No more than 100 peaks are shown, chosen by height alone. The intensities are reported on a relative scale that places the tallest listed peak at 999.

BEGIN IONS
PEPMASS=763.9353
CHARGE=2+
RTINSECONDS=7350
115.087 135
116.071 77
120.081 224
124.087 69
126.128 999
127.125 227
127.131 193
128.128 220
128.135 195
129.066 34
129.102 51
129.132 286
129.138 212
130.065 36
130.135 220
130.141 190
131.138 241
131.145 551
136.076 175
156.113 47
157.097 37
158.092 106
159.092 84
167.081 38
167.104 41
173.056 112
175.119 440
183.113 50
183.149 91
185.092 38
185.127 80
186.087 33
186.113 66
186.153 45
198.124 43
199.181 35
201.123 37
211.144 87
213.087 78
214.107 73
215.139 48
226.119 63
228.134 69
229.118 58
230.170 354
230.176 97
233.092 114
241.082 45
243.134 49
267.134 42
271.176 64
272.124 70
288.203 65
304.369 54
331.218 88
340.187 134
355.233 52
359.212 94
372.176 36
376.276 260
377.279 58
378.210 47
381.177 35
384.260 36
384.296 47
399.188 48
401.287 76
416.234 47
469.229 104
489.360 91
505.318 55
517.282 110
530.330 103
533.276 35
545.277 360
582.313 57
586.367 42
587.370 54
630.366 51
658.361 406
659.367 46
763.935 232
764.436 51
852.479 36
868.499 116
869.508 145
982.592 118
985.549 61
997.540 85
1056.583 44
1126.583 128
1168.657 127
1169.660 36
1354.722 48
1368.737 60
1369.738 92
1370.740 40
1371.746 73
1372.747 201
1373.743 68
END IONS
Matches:
#1 (+229.16)-EGELPLEELLR (prob. 0.99)
Modifications: a TMT 6/10/11-plex tag on the N-terminus; Elemental formula: C65[13C]4H116N15[15N]O22; Bond coverage: 9 of 10; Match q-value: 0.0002; Source protein: Helicase SRCAP (SRCAP, Q6ZRS2); Order not shown by the fragments: P5-L6
Matched peaks: reporter (126.128) | reporter (127.125) | reporter (127.131) | reporter (128.128) | reporter (128.135) | reporter (129.132) | reporter (129.138) | reporter (130.135) | reporter (130.141) | reporter (131.138) | reporter (131.145) | y(1)-NH3 (158.092) | y(1) (175.119) | intact tag (230.170) | y(2)-NH3 (271.176) | y(2) (288.203) | a(1) (331.218) | int ELP (340.187) | b(1) (359.212) | int LEE (372.176) | y(3)-NH3 (384.260) | y(3) (401.287) | b(2) (416.234) | int PLEE (469.229) | a(3) (517.282) | y(4) (530.330) | b(3) (545.277) | int PLEEL (582.313) | a(4) (630.366) | b(4) (658.361) | b(4) M+1 (659.367) | p^2+ (763.935) | p^2+ M+1 (764.436) | y(7)-NH3 (852.479) | b(6) (868.499) | y(7) (869.508) | y(8) (982.592) | b(7) (997.540) | b(8) (1126.583) | y(10) (1168.657) | y(10) M+1 (1169.660)

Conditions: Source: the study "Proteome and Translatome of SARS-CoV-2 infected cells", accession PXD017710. The sample material stems from Homo sapiens. Sample conditions: run type: fraction series; material: cells; fraction: 2. Proteolytic enzyme: trypsin. Spectra were acquired by HCD fragmentation; the instrument was Q Exactive HF.